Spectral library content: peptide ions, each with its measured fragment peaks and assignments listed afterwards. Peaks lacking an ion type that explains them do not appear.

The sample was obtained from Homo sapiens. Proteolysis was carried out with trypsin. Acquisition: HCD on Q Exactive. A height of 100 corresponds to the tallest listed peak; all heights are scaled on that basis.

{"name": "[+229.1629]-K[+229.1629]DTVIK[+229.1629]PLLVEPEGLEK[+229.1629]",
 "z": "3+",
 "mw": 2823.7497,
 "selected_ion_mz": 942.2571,
 "m_z": [230.170, 376.276, 505.319, 587.428, 675.424, 686.961, 702.455, 792.030, 898.105, 901.520, 962.629, 1012.552, 1015.658, 1030.562, 1129.633, 1242.712, 1372.915, 1452.840],
 "int": [100, 33, 10, 6, 16, 36, 14, 21, 14, 53, 21, 5, 11, 13, 12, 7, 5, 15],
 "label": ["intact tag", "y1", "y2", "b1", "y4", "b6(2+)", "b2", "b8(2+)", "b10(2+)", "y6", "b11(2+)", "y7-H2O", "b5", "y7", "y8", "y9", "b6", "y11"]}
Assignment confidence: firm

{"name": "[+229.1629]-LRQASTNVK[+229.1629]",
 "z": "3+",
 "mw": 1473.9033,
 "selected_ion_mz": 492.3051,
 "m_z": [315.260, 343.255, 349.723, 359.248, 376.276, 393.241, 434.760, 443.763, 475.346, 486.300, 500.785, 550.318, 550.817, 589.387, 690.436, 777.467, 785.475, 858.521, 886.514, 1000.563, 1071.643, 1099.619],
 "int": [3, 3, 7, 7, 100, 29, 7, 14, 18, 9, 28, 4, 4, 77, 26, 21, 12, 9, 3, 18, 21, 7],
 "label": ["a1", "b1", "b4(2+)", "y1-NH3", "y1", "b5(2+)", "b6-H2O(2+)", "b6(2+)", "y2", "precursor-H2O(3+)", "b7(2+)", "b8(2+)", "b8(2+) 13C", "y3", "y4", "y5", "b5", "a6", "b6", "b7", "a8", "b8"]}
Assignment confidence: good

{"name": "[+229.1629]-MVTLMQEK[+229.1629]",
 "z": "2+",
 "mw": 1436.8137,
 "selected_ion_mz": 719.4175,
 "m_z": [101.071, 230.170, 333.216, 361.211, 376.275, 432.286, 460.279, 505.319, 561.327, 616.351, 633.378, 646.416, 656.402, 674.411, 764.417, 805.450, 877.500, 933.509, 978.547, 1062.553, 1077.614],
 "int": [3, 100, 11, 25, 32, 5, 14, 9, 17, 3, 10, 3, 3, 14, 11, 8, 5, 4, 8, 3, 5],
 "label": ["imm. Q", "intact tag", "a1", "b1", "y1", "a2", "b2", "y2", "b3", "y3-NH3", "y3", "a4", "b4-H2O", "b4", "y4", "b5", "y5", "b6", "y6", "b7", "y7"]}
Assignment confidence: firm

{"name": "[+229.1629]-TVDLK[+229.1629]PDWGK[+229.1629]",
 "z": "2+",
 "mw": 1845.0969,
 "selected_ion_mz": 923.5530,
 "m_z": [230.170, 303.223, 331.219, 376.275, 430.289, 433.295, 471.352, 508.333, 545.313, 614.370, 619.376, 651.403, 683.427, 831.455, 914.545, 915.047, 987.660, 1015.657, 1188.715, 1227.733, 1301.797],
 "int": [100, 4, 17, 20, 10, 13, 2, 4, 43, 19, 53, 19, 4, 61, 3, 8, 12, 37, 4, 24, 10],
 "label": ["intact tag", "a1", "b1", "y1", "b2", "y2", "internal LK[+229.1629]", "b5(2+)", "b3", "b7(2+)", "y3", "y7(2+)", "internal DLK[+229.1629]P", "y5", "precursor-H2O(2+)", "precursor-NH3(2+)", "a5", "b5", "y6", "b7", "y7"]}
Assignment confidence: firm